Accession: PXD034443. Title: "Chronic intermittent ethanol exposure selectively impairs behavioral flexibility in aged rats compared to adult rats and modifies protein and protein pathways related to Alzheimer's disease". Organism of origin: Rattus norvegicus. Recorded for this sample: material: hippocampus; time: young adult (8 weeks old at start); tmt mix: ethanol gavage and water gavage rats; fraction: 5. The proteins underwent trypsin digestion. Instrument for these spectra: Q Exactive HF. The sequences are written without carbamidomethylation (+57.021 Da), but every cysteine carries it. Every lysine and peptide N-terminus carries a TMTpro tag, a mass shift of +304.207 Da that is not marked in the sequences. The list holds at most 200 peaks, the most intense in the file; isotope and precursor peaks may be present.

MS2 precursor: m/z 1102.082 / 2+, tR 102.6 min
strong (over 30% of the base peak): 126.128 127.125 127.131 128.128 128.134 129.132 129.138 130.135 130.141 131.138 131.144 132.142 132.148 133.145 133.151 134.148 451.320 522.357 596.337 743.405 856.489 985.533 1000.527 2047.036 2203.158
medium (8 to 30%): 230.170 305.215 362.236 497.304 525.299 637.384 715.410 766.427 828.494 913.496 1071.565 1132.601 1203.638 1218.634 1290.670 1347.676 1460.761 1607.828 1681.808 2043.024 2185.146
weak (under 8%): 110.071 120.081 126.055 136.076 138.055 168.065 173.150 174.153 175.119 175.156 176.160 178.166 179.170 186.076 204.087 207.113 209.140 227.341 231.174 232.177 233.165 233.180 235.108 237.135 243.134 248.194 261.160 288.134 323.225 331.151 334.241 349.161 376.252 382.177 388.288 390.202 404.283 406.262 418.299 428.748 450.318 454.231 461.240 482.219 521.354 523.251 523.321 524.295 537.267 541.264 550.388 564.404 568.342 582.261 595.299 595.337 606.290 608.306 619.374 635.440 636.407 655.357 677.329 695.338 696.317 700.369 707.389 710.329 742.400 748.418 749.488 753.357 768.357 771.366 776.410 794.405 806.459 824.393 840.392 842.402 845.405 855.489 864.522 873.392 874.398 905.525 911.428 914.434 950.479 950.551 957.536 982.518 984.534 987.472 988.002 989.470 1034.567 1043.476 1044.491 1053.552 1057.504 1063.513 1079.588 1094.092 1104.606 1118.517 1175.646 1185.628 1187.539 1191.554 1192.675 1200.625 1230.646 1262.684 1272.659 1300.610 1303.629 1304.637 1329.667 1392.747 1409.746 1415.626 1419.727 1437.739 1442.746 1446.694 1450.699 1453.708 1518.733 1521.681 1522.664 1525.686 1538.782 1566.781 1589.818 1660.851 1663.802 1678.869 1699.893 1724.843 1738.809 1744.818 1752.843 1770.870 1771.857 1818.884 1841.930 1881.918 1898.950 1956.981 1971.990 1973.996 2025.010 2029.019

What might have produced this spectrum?
GYAFIEFASFEDAK
Reliability: 0.99

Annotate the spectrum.
451.32 y1+, 522.36 y2+, 637.38 y3+, 766.43 y4+, 913.50 y5+, 1000.53 y6+, 1071.57 y7+, 1218.63 y8+, 1347.68 y9+, 1460.76 y10+, 1607.83 y11+, 1678.87 y12+, 1841.93 y13+, 362.24 b1+, 525.30 b2+, 596.34 b3+, 743.41 b4+, 856.49 b5+, 985.53 b6+, 1132.60 b7+, 1203.64 b8+, 1290.67 b9+, 1437.74 b10+, 1566.78 b11+, 1681.81 b12+, 1752.84 b13+, 619.37 y3-H2O+, 748.42 y4-H2O+, 982.52 y6-H2O+, 1053.55 y7-H2O+, 1200.63 y8-H2O+, 1329.67 y9-H2O+, 1442.75 y10-H2O+, 1589.82 y11-H2O+, 1660.85 y12-H2O+, 1185.63 b8-H2O+, 1272.66 b9-H2O+, 1419.73 b10-H2O+, 1663.80 b12-H2O+, 334.24 a1+, 497.30 a2+, 568.34 a3+, 715.41 a4+, 828.49 a5+, 957.54 a6+, 1104.61 a7+, 1175.65 a8+, 1409.75 a10+, 1538.78 a11+, 1724.84 a13+, 2203.16 prec+, 207.11 YA-CO internal, 233.17 FI-CO internal, 235.11 YA internal, 243.13 IE internal, 261.16 FI internal, 382.18 YAF internal, 390.20 FIE internal, 461.24 AFIE internal, 120.08 Imm-F, 136.08 Imm-Y, 305.22 tag ion, 126.13 reporter, 127.13 reporter, 127.13 reporter, 128.13 reporter, 128.13 reporter, 129.13 reporter, 129.14 reporter, 130.14 reporter, 130.14 reporter, 131.14 reporter, 131.14 reporter, 132.14 reporter, 132.15 reporter, 133.15 reporter, 133.15 reporter, 134.15 reporter

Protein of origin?
Nucleolin (Ncl, P13383), residues 527 to 540 (not unique: other genes encoding it, 2).